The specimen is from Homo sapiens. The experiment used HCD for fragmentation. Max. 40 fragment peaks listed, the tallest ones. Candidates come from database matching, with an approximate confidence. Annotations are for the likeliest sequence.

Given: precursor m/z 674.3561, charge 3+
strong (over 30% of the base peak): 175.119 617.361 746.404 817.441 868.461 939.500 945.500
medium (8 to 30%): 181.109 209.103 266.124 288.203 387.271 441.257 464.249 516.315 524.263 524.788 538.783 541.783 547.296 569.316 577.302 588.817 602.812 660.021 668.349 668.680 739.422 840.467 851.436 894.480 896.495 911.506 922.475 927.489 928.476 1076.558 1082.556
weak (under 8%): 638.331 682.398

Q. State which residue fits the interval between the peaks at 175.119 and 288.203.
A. The peaks are 113.084 apart, matching leucine or isoleucine (L/I) with residue mass 113.084.

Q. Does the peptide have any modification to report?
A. Yes, it bears carbamylation on the N-terminus.

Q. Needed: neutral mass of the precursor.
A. Evaluating 3 × (m/z − 1.00728) gives 2020.046 Da.

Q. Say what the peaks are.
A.
y7: 817.44
y8: 945.50
b8: 939.50
b7: 868.46
y1: 175.12
y6: 746.40
y5: 617.36
precursor-NH3^3: 668.68
y9^2: 541.78
y8-NH3: 928.48
b9^2: 538.78
a8: 911.51
b10^2: 602.81
b8-NH3: 922.48
b9: 1076.56
y9: 1082.56
b4: 569.32
a7: 840.47
b7-NH3: 851.44
y3: 387.27
b6: 739.42
y8-H2O: 927.49
int. AH: 209.10
int. HQ: 266.12
y2: 288.20
int. AH-CO: 181.11
b3: 441.26
y8-H2O^2: 464.25
y4: 516.32
precursor-H2O^3: 668.35
y10^2: 577.30
b11^2: 638.33
b5: 682.40

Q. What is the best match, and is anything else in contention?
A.
1) [Carbamyl]-RLQQLGEAHQAETEVLR (0.99)

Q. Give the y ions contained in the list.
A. y1, y2, y3, y4, y5, y6, y7, y8, y9 and y10.

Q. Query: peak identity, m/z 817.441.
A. m/z 817.441, ion y7, the last 7 residues (AETEVLR), charge 1+.